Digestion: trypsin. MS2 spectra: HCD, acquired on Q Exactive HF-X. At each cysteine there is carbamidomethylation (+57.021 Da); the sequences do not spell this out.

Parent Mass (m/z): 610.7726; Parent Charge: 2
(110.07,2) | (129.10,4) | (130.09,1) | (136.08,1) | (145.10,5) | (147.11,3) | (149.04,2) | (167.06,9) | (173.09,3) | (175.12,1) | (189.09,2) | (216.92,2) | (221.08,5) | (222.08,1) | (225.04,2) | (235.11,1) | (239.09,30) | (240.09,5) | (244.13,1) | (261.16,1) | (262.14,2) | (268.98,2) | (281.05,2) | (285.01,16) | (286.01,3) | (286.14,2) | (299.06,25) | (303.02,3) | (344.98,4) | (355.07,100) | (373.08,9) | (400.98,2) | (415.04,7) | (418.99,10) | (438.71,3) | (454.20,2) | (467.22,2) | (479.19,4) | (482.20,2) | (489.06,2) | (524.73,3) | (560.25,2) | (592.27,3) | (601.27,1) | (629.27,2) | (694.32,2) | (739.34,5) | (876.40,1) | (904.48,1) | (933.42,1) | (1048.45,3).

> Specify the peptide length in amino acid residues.
11 residues in total.

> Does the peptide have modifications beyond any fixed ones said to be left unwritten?
No, none.

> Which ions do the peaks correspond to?
147.11 y1 +K; 262.14 y2 +D; 479.19 y4 +GC; 592.27 y5 +L; 739.34 y6 +F; 876.40 y7 +H; 438.71 y7++; 933.42 y8 +G; 467.22 y8++; 1048.45 y9 +D; 524.73 y9++; 560.25 y10++ +A; 173.09 b2 +TA; 482.20 b5 +DGH; 629.27 b6 +F; 129.10 y1-H2O; 130.09 y1-NH3; 244.13 y2-H2O; 145.10 a2; 454.20 a5; 601.27 a6; 110.07 imm H

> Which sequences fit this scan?
TADGHFLGCDK
Confidence: 0.99

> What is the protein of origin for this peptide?
Predicted actin-bundling protein (A0A0F7SHB3), residues 137 to 147.

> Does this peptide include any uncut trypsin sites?
Zero.

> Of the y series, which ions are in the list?
y1, y2, y4, y5, y6, y7, y8, y9 and y10.